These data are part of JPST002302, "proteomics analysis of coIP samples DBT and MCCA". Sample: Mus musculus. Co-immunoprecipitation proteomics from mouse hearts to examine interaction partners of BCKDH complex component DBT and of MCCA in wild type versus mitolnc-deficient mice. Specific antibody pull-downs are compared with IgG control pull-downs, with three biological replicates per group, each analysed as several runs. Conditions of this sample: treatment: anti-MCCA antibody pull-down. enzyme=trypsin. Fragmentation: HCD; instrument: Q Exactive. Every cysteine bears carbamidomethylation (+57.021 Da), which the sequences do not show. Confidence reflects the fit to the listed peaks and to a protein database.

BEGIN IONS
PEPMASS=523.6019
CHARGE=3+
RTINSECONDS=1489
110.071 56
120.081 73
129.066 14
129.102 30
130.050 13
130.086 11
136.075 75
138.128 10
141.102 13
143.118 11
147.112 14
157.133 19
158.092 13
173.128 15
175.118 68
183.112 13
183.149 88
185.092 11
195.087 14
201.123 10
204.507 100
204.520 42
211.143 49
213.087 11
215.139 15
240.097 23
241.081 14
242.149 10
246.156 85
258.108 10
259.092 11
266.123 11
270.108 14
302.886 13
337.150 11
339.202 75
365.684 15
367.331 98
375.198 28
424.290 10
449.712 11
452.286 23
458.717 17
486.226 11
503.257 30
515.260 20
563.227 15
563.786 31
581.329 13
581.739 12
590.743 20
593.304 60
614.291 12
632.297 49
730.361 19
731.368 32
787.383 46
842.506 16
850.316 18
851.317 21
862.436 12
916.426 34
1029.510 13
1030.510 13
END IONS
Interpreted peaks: y1 +R (175.118) | y2 +A (246.156) | y3 +E (375.198) | y4 +Q (503.257) | y5 +E (632.297) | y6 +V (731.368) | b2 +(+26)-IA (211.143) | b3 +Q (339.202) | b4 +L (452.286) | b5 +E (581.329) | y1-NH3 (158.092) | y4-NH3 (486.226) | y5-H2O (614.291) | a2 (183.149) | a4 (424.290)
Proposed sequence: (+26)-IAQLEEQVEQEAR
Confidence in the match: 90%
Runners-up: n/a
Matched intensity: 33% | Bonds covered: 10 of 12 | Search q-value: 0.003 | Organism: Mus musculus | Neutral mass: 1567.784 Da | Order not fixed by the main ion series: I1-A2, E6-Q7